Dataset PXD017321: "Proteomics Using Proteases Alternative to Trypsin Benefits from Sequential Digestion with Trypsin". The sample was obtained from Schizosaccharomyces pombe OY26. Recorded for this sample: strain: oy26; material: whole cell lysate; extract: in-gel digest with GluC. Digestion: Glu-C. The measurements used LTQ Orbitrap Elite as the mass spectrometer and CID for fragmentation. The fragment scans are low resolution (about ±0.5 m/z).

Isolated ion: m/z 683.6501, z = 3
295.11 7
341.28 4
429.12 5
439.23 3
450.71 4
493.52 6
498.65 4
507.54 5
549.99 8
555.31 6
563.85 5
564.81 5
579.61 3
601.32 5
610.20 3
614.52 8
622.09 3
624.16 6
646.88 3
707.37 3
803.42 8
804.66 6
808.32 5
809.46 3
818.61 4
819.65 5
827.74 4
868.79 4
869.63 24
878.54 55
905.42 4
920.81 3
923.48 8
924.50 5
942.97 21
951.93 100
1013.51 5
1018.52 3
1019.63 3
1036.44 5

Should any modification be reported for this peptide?
No.

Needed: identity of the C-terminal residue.
Glutamate, written E.

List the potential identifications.
  TYTHNWPLLDTSHSTFE | high

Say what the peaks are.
[(295.11, "y2"), (707.37, "y6"), (808.32, "y7"), (923.48, "y8"), (1036.44, "y9"), (803.42, "b6"), (450.71, "b7^2"), (1013.51, "b8"), (563.85, "b9^2"), (951.93, "b16^2"), (869.63, "b15-NH3^2"), (924.50, "y8 M+1")]

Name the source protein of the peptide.
Putative coatomer subunit alpha (SPBPJ4664.04, Q96WV5), residues 810 to 826.